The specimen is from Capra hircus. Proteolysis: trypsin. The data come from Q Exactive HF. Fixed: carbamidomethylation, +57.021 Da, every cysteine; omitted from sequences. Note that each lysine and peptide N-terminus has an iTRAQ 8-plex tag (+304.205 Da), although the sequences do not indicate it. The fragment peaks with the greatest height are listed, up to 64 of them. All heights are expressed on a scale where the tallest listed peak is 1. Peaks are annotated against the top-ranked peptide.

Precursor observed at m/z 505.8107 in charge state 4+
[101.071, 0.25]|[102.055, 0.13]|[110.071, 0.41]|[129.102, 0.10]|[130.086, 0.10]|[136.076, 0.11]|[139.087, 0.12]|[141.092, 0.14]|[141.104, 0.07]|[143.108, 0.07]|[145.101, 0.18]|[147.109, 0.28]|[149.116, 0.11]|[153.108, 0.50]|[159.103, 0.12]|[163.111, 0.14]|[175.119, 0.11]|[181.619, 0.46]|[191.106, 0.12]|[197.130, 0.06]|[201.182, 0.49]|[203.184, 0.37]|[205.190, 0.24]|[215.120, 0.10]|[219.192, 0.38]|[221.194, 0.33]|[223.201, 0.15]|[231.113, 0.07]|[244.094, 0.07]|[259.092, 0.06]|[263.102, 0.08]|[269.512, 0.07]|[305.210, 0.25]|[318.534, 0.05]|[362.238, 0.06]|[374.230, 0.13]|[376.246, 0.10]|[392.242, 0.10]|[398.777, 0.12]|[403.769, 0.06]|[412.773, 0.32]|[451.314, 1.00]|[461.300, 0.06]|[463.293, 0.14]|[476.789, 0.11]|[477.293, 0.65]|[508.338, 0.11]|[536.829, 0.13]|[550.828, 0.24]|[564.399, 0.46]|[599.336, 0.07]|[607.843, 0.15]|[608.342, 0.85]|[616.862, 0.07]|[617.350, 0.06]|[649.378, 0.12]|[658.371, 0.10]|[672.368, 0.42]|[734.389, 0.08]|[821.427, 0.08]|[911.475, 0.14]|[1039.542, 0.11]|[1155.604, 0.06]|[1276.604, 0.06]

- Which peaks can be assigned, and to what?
  451.314 → y1
608.342 → b5++
477.293 → b3++
564.399 → y2
672.368 → b6++
412.773 → b2++
101.071 → Imm-Q
305.210 → intact tag
550.828 → b4++
102.055 → Imm-E
392.242 → b1
599.336 → b5-H2O++
403.769 → b2-H2O++

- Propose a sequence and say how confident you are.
  SKEFDQIIK
How sure: confident, 99%

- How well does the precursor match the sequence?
  The error is +0.2 ppm relative to the theoretical m/z of 505.8106.

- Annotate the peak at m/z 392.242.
  The m/z 392.242 peak is b1, meaning the first residue (S), charge 1+.

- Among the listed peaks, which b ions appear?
  b1, b2, b3, b4, b5 and b6.

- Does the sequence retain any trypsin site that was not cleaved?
  Yes, 1: after K2.